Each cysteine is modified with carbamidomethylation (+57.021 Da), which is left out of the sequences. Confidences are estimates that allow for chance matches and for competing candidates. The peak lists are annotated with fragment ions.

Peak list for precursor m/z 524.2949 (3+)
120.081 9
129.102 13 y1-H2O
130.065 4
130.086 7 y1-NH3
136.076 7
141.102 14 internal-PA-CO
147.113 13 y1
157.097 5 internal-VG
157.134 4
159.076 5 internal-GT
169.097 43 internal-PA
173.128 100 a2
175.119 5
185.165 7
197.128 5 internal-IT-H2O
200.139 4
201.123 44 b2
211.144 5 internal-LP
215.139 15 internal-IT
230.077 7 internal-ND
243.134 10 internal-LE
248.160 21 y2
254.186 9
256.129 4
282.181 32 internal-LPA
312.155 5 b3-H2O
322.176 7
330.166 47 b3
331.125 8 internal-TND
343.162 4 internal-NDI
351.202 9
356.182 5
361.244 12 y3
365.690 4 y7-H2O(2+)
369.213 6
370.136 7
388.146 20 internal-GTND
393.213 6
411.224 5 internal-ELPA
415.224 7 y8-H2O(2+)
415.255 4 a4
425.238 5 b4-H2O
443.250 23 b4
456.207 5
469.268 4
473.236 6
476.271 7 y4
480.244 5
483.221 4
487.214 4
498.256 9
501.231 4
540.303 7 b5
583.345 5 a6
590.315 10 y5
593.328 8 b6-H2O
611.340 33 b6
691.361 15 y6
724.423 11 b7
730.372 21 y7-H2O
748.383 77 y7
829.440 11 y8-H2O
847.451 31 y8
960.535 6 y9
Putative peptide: SLELPAIVGTNDITK
Chance of being right: 99%
Modifications: none
Theoretical neutral mass: 1569.8614 Da
Precursor mass error: +0.9 ppm
Explained intensity: 84%
Cleavages seen: 13 of 14
Species: Aliivibrio salmonicida

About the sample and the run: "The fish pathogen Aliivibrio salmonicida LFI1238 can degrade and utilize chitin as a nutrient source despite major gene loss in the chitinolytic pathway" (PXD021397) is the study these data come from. The sample originates from Aliivibrio salmonicida LFI1238. Experimental condition: strain: LFI1238; medium: minimal medium with 1% beta-chitin as sole carbon source; time: mid-exponential phase. Enzyme used for proteolysis: trypsin. Which instrument and fragmentation? Q Exactive and HCD.